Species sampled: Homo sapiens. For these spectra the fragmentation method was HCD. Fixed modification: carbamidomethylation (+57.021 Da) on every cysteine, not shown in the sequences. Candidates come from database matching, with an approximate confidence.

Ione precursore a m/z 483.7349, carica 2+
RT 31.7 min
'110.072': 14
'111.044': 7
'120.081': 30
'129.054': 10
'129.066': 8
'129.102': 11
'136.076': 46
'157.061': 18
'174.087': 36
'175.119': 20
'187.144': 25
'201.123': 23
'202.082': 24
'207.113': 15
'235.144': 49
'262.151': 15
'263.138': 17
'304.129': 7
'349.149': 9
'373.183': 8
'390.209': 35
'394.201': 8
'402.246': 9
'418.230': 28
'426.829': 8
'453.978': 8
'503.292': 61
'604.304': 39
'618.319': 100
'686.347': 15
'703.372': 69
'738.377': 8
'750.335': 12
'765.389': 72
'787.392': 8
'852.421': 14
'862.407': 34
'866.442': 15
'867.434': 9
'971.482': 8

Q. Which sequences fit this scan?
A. NSFDIQSR (prob. 99%)

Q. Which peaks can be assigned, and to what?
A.
| m/z | ion |
|---|---|
| 120.081 | imm. F |
| 174.087 | a2+ |
| 175.119 | y1+ |
| 202.082 | b2+ |
| 262.151 | y2+ |
| 349.149 | b3+ |
| 373.183 | y3-NH3+ |
| 390.209 | y3+ |
| 503.292 | y4+ |
| 618.319 | y5+ |
| 765.389 | y6+ |
| 852.421 | y7+ |

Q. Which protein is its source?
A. Mitogen-activated protein kinase kinase kinase 4 (MAP3K4, Q9Y6R4), residues 480 to 487.

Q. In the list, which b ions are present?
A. b2 and b3.